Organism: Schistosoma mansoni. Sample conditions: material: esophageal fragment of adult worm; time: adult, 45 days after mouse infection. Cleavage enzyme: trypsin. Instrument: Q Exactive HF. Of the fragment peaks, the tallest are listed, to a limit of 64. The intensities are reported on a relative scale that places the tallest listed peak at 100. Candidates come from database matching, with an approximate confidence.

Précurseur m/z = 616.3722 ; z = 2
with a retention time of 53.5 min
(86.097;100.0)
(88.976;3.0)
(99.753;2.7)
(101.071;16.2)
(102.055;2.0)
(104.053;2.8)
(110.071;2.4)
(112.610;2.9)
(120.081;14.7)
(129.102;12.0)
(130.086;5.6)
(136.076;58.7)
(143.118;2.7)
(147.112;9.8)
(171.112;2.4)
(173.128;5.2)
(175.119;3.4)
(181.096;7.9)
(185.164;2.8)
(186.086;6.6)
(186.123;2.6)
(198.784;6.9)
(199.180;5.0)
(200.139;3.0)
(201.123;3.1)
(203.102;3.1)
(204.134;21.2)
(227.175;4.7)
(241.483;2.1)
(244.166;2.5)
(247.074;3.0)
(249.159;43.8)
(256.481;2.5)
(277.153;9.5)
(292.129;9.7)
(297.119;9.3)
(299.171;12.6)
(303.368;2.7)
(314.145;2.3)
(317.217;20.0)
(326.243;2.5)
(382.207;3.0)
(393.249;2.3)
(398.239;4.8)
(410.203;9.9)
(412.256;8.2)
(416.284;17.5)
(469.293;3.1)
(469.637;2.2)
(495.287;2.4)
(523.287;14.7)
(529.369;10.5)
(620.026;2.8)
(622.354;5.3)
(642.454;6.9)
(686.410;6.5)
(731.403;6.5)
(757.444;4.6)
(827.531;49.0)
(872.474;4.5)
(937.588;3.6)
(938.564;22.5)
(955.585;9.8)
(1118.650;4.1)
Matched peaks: L/I immonium (86.097) | Q immonium (101.071) | y1-18 (129.102) | y1-17 (130.086) | Y immonium (136.076) | internal LG-28 (143.118) | y1 (147.112) | internal LG (171.112) | internal QG (186.086) | y2-18 (186.123) | internal LI-28 (199.180) | y2 (204.134) | internal LI (227.175) | a2 (249.159) | b2 (277.153) | internal YQ (292.129) | internal GQL (299.171) | internal QGQ (314.145) | y3 (317.217) | internal LIV (326.243) | internal GQLI (412.256) | y4 (416.284) | y5 (529.369) | y6 (642.454) | y8 (827.531) | y9-17 (938.564) | y9 (955.585) | y10 (1118.650)
Best match: IYQGQLIVLGK
Estimated confidence: 0.99
Modifications: none
Chemical formula: C58H98N14O15
Mass error: -3.1 ppm
From protein: 5-demethoxyubiquinone hydroxylase, mitochondrial (G4VRU9)
Taxon: Schistosoma mansoni
Observed mass: 1230.730 Da
Stretches of unproven order: G4-Q5